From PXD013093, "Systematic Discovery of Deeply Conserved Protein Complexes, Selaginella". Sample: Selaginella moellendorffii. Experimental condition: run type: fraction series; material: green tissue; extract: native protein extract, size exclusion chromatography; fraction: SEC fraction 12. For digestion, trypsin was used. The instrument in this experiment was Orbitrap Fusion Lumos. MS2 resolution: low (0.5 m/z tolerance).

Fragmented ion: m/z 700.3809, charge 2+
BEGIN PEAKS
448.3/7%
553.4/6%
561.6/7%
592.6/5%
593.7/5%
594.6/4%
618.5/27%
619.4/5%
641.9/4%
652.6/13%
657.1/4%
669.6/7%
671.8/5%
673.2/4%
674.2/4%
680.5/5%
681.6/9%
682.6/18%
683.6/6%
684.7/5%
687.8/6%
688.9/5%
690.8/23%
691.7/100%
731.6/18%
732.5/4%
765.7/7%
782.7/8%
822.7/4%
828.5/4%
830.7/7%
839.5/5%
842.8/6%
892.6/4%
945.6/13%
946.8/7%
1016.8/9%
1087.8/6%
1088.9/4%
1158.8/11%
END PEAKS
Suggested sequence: QLAAADVIGLDSAR
Conf.: 99%
Formula: C59H102N18O21
Calculated mass: 1398.7467 Da
Precursor error: +0.4 ppm
Matched intensity: 67%
Bonds covered: 9 of 13
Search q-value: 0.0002
Precursor neutral mass: 1398.747 Da
Peak assignments: 691.7 is parent-18(2+), 618.5 is y6, 731.6 is y7, 652.6 is b7-17, 945.6 is y9, 1158.8 is y12, 1016.8 is y10, 782.7 is b8, 765.7 is b8-17, 669.6 is b7, 561.6 is y5, 448.3 is y4, 830.7 is y8, 946.8 is y9 13C, 1087.8 is y11, 553.4 is b6-17, 839.5 is b9, 619.4 is y6 13C, 732.5 is y7 13C, 1088.9 is y11 13C